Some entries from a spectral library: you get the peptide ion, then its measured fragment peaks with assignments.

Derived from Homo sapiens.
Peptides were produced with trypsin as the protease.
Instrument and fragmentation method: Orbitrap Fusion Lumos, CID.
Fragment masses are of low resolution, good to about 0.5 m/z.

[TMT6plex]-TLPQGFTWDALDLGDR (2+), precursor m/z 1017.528
287.26 35
330.19 28
331.30 108 b1
376.32 30
400.26 54
416.27 90 a2
426.36 138 b2-H2O
443.44 68
444.28 556 b2
460.22 835 y4
461.11 57 y4 M+1
558.20 45 y5-NH3
575.18 49 y5
643.58 29
669.37 104 b4
671.23 28 y6-NH3
688.45 51
690.29 45
726.40 84 b5
759.35 995 y7
760.39 162 y7 M+1
787.04 30
789.38 133
832.37 51
833.34 29
845.36 65 a6
852.60 32
857.26 31 y8-NH3
873.42 178 b6
874.38 109 y8
875.23 47 y8 M+1
884.42 27
888.32 28
912.35 28
942.49 39
966.14 80
973.10 86
974.45 143 b7
975.75 30
984.21 60
985.32 30
986.21 49
986.99 30
991.15 28
995.02 34
999.56 292
1001.59 33
1008.49 33 p-H2O 2+
1060.43 87 y9
1081.96 32
1115.91 26
1128.84 117
1131.42 89
1132.42 35
1142.25 38
1143.30 26
1160.48 70 b8
1161.48 216 y10
1162.39 61 y10 M+1
1171.73 69
1175.29 39
1177.73 37
1181.20 40
1209.54 145
1215.78 28
1242.67 32
1257.53 29 b9-H2O
1258.52 31 b9-NH3
1275.62 833 b9
1276.67 217 b9 M+1
1280.82 196
1308.45 65 y11
1321.82 47
1346.52 68 b10
1365.55 134 y12
1366.54 59 y12 M+1
1416.61 35
1459.69 135 b11
1460.56 28 b11 M+1
1476.72 38
1493.70 33 y13
1556.72 41 b12-H2O
1572.58 31 y14-H2O
1573.67 50 y14-NH3
1574.72 799 b12
1575.63 254 b12 M+1
1576.49 27
1590.69 999 y14
1591.59 333 y14 M+1
1687.79 100 b13
1703.74 167 y15
1704.70 36 y15 M+1
1724.02 30
1804.72 52
1841.77 31 b15-H2O
1859.79 302 b15
1860.88 75 b15 M+1
1876.84 36
1877.75 100
1878.79 77
Reliability: 0.99